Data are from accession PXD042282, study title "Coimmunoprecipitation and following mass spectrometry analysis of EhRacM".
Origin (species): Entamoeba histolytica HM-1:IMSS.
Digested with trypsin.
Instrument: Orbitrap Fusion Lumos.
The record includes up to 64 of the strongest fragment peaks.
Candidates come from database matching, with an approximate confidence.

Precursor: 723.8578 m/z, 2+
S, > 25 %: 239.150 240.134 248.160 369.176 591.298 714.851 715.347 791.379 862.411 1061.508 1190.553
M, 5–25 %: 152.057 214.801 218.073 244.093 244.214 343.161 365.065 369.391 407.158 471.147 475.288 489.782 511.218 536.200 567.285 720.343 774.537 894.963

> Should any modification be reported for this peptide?
None to report.

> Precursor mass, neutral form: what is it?
1445.701 Da, calculated as (m/z − 1.00728) × 2.

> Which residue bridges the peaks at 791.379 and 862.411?
The two peaks differ by 71.032; this matches alanine (A), residue mass 71.037.

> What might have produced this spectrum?
QKEAQAAEDEVTK (99%)

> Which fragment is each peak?
248.16  y2+
591.30  y5+
720.34  y6+
791.38  y7+
862.41  y8+
1061.51  y10+
1190.55  y11+
239.15  b2-H2O+
240.13  b2-NH3+
369.18  b3-NH3+
567.29  b5-H2O+
714.85  p-H2O++
715.35  p-NH3++

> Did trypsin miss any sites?
1 in total, after K2.